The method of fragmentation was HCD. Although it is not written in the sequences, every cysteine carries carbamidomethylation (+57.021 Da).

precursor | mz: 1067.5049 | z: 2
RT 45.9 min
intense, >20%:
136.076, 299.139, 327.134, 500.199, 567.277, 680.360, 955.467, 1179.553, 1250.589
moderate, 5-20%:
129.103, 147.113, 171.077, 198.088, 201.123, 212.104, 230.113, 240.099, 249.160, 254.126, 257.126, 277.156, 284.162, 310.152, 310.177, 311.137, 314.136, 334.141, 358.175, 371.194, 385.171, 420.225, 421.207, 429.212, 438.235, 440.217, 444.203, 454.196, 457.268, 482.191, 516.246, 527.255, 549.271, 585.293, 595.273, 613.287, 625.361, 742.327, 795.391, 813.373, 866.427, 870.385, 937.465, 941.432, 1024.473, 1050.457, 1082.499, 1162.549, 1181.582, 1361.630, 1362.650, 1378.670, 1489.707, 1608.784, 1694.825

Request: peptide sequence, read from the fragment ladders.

The precursor's neutral mass is 2132.995 Da, given m/z 1067.5049 and charge 2+.

y ladder, read from the C-terminal end, beginning with water plus a proton (19.018):
y1 147.113: +128.095 = K
y2 310.177: +163.064 = Y
y3 438.235: +128.058 = Q
y4 567.277: +129.042 = E
y5 680.360: +113.083 = L/I
y6 795.391: +115.031 = D
y7 866.427: +71.036 = A
y9 1082.499: +216.072 = a mass that would fit D + T, or E + S
y10 1179.553: +97.054 = P
y11 1250.589: +71.036 = A
Gap between the last y ion and the whole peptide (MH+): 883.41 = residues left unassigned

From the N-terminus, the b series, with one proton (1.007) as its origin:
b2 327.134: +326.127 = maybe Y + Y
b3 440.217: +113.083 = L/I
b4 527.255: +87.038 = S
b? 955.467: +428.212 = residues left unassigned

b 527.255 plus y 1250.589 differs from the neutral mass plus two protons by 357.17 = residues left unassigned

Result: <gap 326.127>LS<gap 357.17>AP<gap 216.072>ADLEQYK, incomplete where a mass is shown. Any L could be I.

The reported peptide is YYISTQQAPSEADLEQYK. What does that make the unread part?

YY weighs 326.127, for the gap of 326.127.
TQQ weighs 357.165, for the gap of 357.17.
SE weighs 216.075, for the gap of 216.072.
The peptide's calculated mass is 2132.990 Da.

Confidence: 99%
Marked peaks: 129.103: y(1)-H2O, 136.076: Imm-Y, 147.113: y(1), 201.123: int(IS), 212.104: int(TQ-H2O), 230.113: int(TQ), 249.160: int(YI-CO), 257.126: int(QQ), 277.156: int(YI), 299.139: a(2), 310.177: y(2), 314.136: int(PSE), 327.134: b(2), 358.175: int(TQQ), 371.194: int(LEQ), 385.171: int(APSE), 420.225: y(3)-H2O, 421.207: y(3)-NH3, 429.212: int(TQQA), 438.235: y(3), 440.217: b(3), 500.199: int(PSEAD), 527.255: b(4), 549.271: y(4)-H2O, 567.277: y(4), 613.287: int(PSEADL), 680.360: y(5), 795.391: y(6), 866.427: y(7), 955.467: b(8), 1082.499: y(9), 1179.553: y(10), 1250.589: y(11), 1361.630: y(12)-NH3